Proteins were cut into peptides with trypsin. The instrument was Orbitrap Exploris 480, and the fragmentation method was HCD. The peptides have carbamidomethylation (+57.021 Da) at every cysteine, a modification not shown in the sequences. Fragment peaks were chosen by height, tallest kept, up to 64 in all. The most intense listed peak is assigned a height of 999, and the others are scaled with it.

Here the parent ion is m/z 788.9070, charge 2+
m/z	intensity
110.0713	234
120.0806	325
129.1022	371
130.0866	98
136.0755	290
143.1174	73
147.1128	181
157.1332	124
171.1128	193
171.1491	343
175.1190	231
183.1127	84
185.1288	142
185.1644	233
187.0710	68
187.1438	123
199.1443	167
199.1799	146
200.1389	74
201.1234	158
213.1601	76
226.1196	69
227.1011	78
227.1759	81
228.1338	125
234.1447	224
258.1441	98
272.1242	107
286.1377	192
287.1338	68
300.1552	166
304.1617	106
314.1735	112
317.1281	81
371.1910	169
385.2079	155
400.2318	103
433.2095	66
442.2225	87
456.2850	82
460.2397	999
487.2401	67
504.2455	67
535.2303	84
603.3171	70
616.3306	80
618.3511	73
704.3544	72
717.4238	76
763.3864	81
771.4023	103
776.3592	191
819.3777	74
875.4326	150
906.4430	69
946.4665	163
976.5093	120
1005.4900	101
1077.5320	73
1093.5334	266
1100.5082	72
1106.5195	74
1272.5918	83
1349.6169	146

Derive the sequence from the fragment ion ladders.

The neutral mass calculated from the precursor m/z 788.9070 and charge 2+ is 1575.799 Da.

y series, reading in from the C-terminus, initial value water plus a proton (19.018):
y1 147.1128: +128.0950 = K
y2 234.1447: +87.0319 = S
y4 460.2397: +226.0950 = a gap that may be E + P (this step gives no order)
y(n) 616.3306: +156.0909 = a gap that may be R, or G + V (this step gives no order)
y(n) 776.3592: +160.0286 = C(+57.02)
y(n) 875.4326: +99.0734 = V
y(n) 946.4665: +71.0339 = A
y(n) 1093.5334: +147.0669 = F
From the final y ion to the full peptide (MH+): 483.27 = a gap, not read here

The b series is read from the N-terminus and starts from a proton (1.007):
b2 199.1443: +198.1370 = maybe V + V
b3 314.1735: +115.0292 = D
b4 371.1910: +57.0175 = G

Between the cleavages of b 371.1910 and y 1093.5334, by the precursor mass: 113.09 = L/I

Together the steps give [198.1370 Da]DGLFAVC[156.0909 Da][226.0950 Da]SK, with each open stretch written as its mass. I and L are not distinguished.

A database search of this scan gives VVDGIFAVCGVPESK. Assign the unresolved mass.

- VV: calculated 198.137, observed 198.1370
- GV: calculated 156.090, observed 156.0909
- PE: calculated 226.095, observed 226.0950
Whole peptide: calculated 1575.797 Da, measured 1575.799.

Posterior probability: 0.99
Explained peaks:
* 120.0806 = imm F
* 129.1022 = y1-H2O
* 130.0866 = y1-NH3
* 147.1128 = y1
* 171.1491 = a2
* 199.1443 = b2
* 234.1447 = y2
* 272.1242 = internal VDG
* 286.1377 = internal DGI
* 314.1735 = b3
* 317.1281 = internal VCG
* 371.1910 = b4
* 385.2079 = internal VDGI
* 433.2095 = internal DGIF
* 460.2397 = y4
* 616.3306 = y6
* 776.3592 = y7
* 875.4326 = y8
* 946.4665 = y9
* 1093.5334 = y10